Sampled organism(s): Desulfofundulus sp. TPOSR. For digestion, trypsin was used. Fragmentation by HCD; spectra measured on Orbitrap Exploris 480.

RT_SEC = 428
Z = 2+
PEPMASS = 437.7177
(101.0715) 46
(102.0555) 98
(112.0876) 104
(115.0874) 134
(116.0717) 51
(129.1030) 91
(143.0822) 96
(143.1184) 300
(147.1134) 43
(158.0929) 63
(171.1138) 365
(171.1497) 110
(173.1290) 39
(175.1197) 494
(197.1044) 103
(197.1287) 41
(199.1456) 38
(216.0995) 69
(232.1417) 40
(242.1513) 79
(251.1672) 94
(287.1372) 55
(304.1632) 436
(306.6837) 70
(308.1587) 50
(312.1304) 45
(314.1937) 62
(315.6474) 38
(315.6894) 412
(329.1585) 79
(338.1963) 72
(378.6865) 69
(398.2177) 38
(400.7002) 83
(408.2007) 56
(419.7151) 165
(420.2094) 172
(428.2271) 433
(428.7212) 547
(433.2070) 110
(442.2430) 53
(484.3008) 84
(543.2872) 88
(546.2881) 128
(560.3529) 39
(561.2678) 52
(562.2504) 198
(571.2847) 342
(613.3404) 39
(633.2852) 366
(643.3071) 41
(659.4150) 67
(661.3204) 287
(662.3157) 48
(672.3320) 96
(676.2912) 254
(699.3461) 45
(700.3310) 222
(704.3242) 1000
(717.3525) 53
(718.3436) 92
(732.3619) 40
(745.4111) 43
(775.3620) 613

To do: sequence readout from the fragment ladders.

Precursor: m/z 437.7177; charge: 2+; neutral mass: 873.421 Da.

y ladder as read from the C-terminus, with water plus a proton (19.018) as the base:
y1 175.1197: +156.1019 = R
y2 304.1632: +129.0435 = E
y3 433.2070: +129.0438 = E
y4 562.2504: +129.0434 = E
y5 633.2852: +71.0348 = A
y6 704.3242: +71.0390 = A
y7 775.3620: +71.0378 = A
Gap from the last y ion to MH+: 99.07 = V

b fragments, read from the N-terminus, starting with one proton (1.007):
b2 171.1138: +170.1065 = a mass that would fit A + V, or G + L/I
b3 242.1513: +71.0375 = A

For the matched peptide, VAAAEEER, the calculated mass is 873.419 Da.

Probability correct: 99%
Explained peaks: imm. E = 102.0555, imm. R-NH3 = 112.0876, internal AA-CO = 115.0874, internal AA = 143.0822, a2 = 143.1184, y1-NH3 = 158.0929, b2 = 171.1138, y1 = 175.1197, b3 = 242.1513, y2-NH3 = 287.1372, y2 = 304.1632, y3 = 433.2070, y4 = 562.2504, y5 = 633.2852, y6 = 704.3242, y7 = 775.3620